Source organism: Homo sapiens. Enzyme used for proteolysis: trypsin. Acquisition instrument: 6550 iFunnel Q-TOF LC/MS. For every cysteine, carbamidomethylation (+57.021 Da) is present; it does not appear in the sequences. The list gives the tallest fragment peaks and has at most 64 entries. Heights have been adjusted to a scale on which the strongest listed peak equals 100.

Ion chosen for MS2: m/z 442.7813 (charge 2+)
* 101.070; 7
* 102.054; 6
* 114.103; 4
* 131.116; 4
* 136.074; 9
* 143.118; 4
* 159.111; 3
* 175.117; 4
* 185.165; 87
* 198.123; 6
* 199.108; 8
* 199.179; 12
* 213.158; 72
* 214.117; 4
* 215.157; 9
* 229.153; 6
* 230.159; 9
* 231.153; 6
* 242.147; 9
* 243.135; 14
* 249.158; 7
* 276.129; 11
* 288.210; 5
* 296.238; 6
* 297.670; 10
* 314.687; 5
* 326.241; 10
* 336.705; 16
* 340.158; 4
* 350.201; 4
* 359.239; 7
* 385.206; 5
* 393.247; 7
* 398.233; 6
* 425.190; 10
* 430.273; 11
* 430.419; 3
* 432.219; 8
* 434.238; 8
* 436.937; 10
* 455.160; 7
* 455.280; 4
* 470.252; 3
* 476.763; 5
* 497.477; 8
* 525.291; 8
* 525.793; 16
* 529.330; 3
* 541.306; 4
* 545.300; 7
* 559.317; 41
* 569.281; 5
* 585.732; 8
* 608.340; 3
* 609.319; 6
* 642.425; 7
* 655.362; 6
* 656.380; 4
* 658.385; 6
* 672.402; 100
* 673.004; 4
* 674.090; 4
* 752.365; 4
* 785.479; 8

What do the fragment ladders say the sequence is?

Precursor (2+) at m/z 442.7813: neutral mass 883.548 Da.

y ladder (C-terminus first), start = water + proton (19.018):
y1 175.117: +156.099 = R
y3 359.239: +184.122 = a gap that fits A + L/I (order open)
y4 430.273: +71.034 = A
y5 559.317: +129.044 = E
y6 672.402: +113.085 = L/I
y7 785.479: +113.077 = L/I
Final y -> MH+: 99.08 = V

b series read N-terminus first; origin at a proton (1.007):
b2 213.158: +212.151 = a gap that fits L/I + V (order open)
b3 326.241: +113.083 = L/I
b4 455.280: +129.039 = E

These singly charged ions give only part of the sequence: VLLEA[184.122 Da]R. L = Leu or Ile.

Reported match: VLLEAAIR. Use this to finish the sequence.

184.122: AI, 184.121 by calculation
Calculated mass 883.549 Da; observed 883.548 Da.

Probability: 99%
Peak annotations:
672.402 → y6
185.165 → a2
213.158 → b2
559.317 → y5
336.705 → y6^2
243.135 → internal-LE
430.273 → y4
326.241 → b3
785.479 → y7
359.239 → y3
393.247 → y7^2
102.054 → immonium E
655.362 → y6-NH3
385.206 → internal-LEAA
455.280 → b4
541.306 → y5-H2O
175.117 → y1